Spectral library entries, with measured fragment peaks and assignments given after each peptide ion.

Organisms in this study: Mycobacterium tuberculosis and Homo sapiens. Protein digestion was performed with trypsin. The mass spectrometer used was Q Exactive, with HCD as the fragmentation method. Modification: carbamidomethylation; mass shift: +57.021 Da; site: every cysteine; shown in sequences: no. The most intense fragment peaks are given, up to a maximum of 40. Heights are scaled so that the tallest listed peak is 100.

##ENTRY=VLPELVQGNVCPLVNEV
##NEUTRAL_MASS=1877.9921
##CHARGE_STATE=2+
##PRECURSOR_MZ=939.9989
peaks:
(133.042 27) = imm. C(cam)
(175.119 31)
(183.113 24)
(183.149 51)
(185.165 27) = a2
(211.143 61)
(213.159 20) = b2
(216.097 45)
(226.082 30)
(227.102 77)
(229.117 55) = y2-H2O
(244.092 87)
(259.093 18)
(272.171 23)
(310.210 27) = b3
(337.152 19)
(339.077 27)
(340.186 95) = int LPE
(343.160 26) = y3-H2O
(361.171 20) = y3
(371.171 38)
(403.196 21)
(411.259 19) = a4
(430.146 18)
(439.254 60) = b4
(457.263 25)
(543.225 20)
(552.340 35) = b5
(553.298 17) = int PLVNE
(567.318 25)
(651.407 32) = b6
(653.352 24) = y6-NH3
(670.376 31) = y6
(779.468 18) = b7
(837.445 36)
(896.457 100)
(922.436 41)
(997.473 22)
(1046.472 25)
(1049.609 26) = b10
$$$$
Probability: 99%